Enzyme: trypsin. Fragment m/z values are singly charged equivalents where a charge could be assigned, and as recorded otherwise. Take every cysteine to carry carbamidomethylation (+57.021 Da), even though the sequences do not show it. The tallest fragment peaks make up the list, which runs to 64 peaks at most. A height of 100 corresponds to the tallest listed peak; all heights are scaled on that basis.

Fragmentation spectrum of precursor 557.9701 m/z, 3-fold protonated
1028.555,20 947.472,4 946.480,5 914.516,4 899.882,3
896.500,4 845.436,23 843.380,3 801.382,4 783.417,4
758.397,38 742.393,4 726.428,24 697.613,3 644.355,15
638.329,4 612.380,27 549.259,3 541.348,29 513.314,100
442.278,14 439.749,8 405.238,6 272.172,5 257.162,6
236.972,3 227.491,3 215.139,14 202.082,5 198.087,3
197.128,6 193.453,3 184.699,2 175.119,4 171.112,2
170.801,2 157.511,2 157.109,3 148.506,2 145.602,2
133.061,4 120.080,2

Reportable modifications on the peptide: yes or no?
Negative.

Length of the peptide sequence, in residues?
16 residues in total.

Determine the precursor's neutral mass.
The calculation (m/z − 1.00728) × 3 returns 1670.888 Da.

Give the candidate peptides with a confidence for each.
1) RTALVANTSNMPVAAR (high)

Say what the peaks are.
157.109 (y1-H2O), 171.112 (int. VA), 175.119 (y1), 197.128 (int. PV), 202.082 (int. SN), 257.162 (y5²⁺), 405.238 (b8-H2O²⁺), 442.278 (b4), 513.314 (y5), 541.348 (b5), 612.380 (b6), 644.355 (y6), 726.428 (b7), 758.397 (y7), 845.436 (y8), 896.500 (b9-H2O), 914.516 (b9), 946.480 (y9), 1028.555 (b10)

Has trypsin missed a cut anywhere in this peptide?
n = 1; after R1.

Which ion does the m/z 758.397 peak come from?
The peak at m/z 758.397 comes from y7, that is, the last 7 residues (NMPVAAR), charge 1+.

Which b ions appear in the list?
b4, b5, b6, b7, b9 and b10.